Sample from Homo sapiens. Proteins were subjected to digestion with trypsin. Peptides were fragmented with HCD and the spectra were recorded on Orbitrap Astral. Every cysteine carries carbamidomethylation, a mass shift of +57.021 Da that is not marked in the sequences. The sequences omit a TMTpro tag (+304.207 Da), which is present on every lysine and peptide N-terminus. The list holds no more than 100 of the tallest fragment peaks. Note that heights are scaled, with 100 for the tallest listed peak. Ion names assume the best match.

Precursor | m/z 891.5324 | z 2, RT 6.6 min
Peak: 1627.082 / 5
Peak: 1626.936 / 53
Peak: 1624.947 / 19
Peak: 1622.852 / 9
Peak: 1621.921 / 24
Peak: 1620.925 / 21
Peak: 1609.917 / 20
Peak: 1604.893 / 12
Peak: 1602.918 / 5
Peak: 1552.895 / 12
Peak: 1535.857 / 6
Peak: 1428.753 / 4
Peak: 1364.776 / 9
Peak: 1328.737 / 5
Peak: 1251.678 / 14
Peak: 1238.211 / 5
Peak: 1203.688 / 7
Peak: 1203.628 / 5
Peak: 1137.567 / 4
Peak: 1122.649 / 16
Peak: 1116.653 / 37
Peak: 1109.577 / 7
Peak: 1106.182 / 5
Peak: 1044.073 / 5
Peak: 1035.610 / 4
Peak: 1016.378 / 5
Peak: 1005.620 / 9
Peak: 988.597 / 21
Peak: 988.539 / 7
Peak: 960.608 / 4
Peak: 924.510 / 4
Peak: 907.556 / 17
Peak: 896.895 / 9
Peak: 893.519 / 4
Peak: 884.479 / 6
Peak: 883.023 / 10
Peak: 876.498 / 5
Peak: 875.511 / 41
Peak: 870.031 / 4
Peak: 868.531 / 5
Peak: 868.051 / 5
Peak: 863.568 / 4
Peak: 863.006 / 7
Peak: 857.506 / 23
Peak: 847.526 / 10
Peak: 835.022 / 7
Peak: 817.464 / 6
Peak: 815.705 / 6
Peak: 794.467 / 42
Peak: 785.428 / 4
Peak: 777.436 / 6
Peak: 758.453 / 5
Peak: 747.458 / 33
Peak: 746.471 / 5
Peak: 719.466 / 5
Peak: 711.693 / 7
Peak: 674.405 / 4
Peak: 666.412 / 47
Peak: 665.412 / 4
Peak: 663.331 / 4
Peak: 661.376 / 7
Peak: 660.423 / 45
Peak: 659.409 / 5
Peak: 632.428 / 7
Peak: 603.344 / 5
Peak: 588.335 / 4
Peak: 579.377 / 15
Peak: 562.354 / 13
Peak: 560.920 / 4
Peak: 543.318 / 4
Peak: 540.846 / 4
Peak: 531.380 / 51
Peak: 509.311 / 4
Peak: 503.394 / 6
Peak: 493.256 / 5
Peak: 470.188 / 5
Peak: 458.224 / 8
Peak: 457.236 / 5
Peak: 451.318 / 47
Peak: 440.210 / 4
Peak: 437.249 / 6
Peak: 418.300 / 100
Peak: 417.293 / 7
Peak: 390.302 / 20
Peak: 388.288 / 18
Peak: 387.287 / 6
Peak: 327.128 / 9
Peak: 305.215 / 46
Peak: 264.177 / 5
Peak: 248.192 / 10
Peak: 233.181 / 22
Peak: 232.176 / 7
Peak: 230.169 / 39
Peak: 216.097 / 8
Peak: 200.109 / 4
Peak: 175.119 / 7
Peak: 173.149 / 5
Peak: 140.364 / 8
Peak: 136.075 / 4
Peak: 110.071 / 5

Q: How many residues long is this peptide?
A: It has 10 residues.

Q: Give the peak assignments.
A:
y1 +K	451.318
y2 +Q	579.377
y3 +S	666.412
y4 +Q	794.467
y5 +L	907.556
y6 +Q	1035.610
y7 +S	1122.649
y8 +E	1251.678
y9 +L	1364.776
b1 +L	418.300
b2 +L	531.380
b3 +E	660.423
b4 +S	747.458
b5 +Q	875.511
b6 +L	988.597
b7 +Q	1116.653
b8 +S	1203.688
y2-NH3	562.354
y4-NH3	777.436
y6-H2O 2+	509.311
b5-H2O	857.506
a1	390.302
a2	503.394
a3	632.428
a4	719.466
a6	960.608
prec-NH3 2+	883.023
internal SQ	216.097
internal LESQ	458.224
tag ion	305.215

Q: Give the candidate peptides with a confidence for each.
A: {"LLESQLQSQK": "99%"}

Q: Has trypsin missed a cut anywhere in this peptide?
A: It has none.

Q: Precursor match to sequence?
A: Referenced to the computed m/z of 891.5345, the error is -2.3 ppm.